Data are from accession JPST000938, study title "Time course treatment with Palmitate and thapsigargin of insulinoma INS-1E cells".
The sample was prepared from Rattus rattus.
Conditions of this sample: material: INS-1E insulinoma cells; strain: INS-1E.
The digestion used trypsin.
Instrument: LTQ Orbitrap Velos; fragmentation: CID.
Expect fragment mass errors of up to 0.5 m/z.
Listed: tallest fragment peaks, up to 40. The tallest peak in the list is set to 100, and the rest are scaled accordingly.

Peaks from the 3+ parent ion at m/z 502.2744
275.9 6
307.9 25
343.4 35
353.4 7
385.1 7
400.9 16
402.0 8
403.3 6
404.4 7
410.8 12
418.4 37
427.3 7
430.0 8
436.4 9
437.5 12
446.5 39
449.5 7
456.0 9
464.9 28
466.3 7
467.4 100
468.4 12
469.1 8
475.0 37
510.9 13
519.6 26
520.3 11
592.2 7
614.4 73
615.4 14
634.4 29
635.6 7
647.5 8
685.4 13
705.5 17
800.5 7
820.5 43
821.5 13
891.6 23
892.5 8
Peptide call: (itraq8)-LTDADAM(diox)K(itraq8), 90%
Mods: an iTRAQ 8-plex tag on the N-terminus, dioxidation on M7 and an iTRAQ 8-plex tag on K8; Elemental formula: C49[13C]14H109N15[15N]2O22S; Mass error: -3.3 ppm; Intensity explained: 58%; Cleavages seen: 5 of 7; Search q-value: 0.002; Neutral mass: 1503.801 Da
Identified fragments:
y_2 614.4
y_2 2+ 307.9
y_3 685.4
y_3 2+ 343.4
y_4 800.5
y_4 2+ 400.9
y_5 2+ 436.4
b_1 418.4
b_3 634.4
b_4 705.5
b_4 2+ 353.4
b_5 820.5
b_5 2+ 410.8
b_6 891.6
b_6 2+ 446.5
y_5-H2O 2+ 427.3
b_6-H2O 2+ 437.5
y_2 13C 615.4
b_5 13C 821.5
b_6 13C 892.5